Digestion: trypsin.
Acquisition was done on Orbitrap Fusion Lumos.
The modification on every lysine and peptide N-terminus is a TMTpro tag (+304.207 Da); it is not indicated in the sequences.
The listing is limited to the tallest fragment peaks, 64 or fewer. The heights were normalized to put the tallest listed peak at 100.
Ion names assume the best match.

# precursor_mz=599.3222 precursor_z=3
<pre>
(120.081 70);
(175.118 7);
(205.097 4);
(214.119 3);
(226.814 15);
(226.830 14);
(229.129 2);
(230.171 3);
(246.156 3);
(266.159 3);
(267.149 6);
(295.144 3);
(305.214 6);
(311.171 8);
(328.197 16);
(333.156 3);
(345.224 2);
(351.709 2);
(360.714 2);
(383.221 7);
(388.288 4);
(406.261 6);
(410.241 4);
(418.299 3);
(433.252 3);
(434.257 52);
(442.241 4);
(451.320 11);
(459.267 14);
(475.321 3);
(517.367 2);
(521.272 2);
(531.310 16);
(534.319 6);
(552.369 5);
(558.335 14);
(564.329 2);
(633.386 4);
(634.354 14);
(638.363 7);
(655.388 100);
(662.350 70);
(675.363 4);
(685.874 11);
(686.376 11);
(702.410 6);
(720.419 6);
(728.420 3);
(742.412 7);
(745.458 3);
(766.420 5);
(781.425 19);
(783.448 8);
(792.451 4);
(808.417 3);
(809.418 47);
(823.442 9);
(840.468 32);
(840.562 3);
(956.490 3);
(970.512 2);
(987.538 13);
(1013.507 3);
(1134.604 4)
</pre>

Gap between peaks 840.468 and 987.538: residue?
Peak-to-peak difference 147.070; matches phenylalanine (F), residue mass 147.068.

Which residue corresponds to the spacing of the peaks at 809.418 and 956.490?
The gap comes to 147.072. The residue that fits is phenylalanine (F), residue mass 147.068.

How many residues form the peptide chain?
The peptide is 13 residues long.

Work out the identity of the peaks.
120.081 [imm F]; 175.118 [y1]; 205.097 [int. FG]; 214.119 [int. VN]; 229.129 [y2-NH3]; 246.156 [y2]; 267.149 [int. FF-CO]; 295.144 [int. FF]; 305.214 [intact tag]; 311.171 [int. PVN]; 328.197 [y6²⁺]; 333.156 [int. FGQ]; 345.224 [y3]; 406.261 [a1]; 410.241 [int. PVNV]; 434.257 [b1]; 442.241 [y4-NH3]; 459.267 [y4]; 531.310 [b2]; 558.335 [y5]; 634.354 [a3]; 638.363 [y6-NH3]; 655.388 [y6]; 662.350 [b3]; 766.420 [y7-NH3]; 781.425 [a4]; 783.448 [y7]; 809.418 [b4]; 823.442 [y8-NH3]; 840.468 [y8]; 956.490 [b5]; 970.512 [y9-NH3]; 987.538 [y9]; 1013.507 [b6]; 1134.604 [y10]

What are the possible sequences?
  EPMFFGQPVNVAR - 0.99

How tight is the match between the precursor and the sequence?
The deviation from the calculated m/z of 599.3210 is +2.0 ppm.

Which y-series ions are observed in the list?
y1, y2, y3, y4, y5, y6, y7, y8, y9 and y10.